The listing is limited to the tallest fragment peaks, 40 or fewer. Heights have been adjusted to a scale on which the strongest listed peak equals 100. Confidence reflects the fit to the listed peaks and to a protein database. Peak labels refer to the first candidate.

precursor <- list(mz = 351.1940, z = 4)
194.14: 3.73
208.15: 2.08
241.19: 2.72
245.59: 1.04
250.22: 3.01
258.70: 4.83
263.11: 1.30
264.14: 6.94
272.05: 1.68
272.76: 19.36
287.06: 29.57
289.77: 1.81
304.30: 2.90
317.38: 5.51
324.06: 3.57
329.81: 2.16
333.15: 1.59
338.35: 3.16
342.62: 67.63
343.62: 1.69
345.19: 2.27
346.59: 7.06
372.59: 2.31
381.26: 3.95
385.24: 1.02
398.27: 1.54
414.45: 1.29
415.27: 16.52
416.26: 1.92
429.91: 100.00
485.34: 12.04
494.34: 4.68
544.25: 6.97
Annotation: b3++ or y4-H2O++ = 272.76, b1 or y7+++ = 287.06, y5++ = 317.38, y6++ = 381.26, b2 = 415.27, b2 M+1 = 416.26, y7++ = 429.91, y8-H2O++ = 485.34, y8++ = 494.34
Proposed peptide: (+229.16)-GQEPQAHIHR (high, 95%)
Modifications: a TMT 6/10/11-plex tag on the N-terminus
Matched intensity: 59%
Cleavages seen: 4 of 9
Protein: Testis-specific Y-encoded-like protein 4 (Tspyl4, Q8VD63)
Residues: 327-336
Species: Mus musculus
Measured neutral mass: 1400.747 Da

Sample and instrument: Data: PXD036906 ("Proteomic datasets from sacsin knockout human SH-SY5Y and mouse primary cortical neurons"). The biological material was derived from Mus musculus. Proteins were digested with trypsin. The peptide ions were fragmented by CID. Fragment m/z values are accurate only to about 0.5.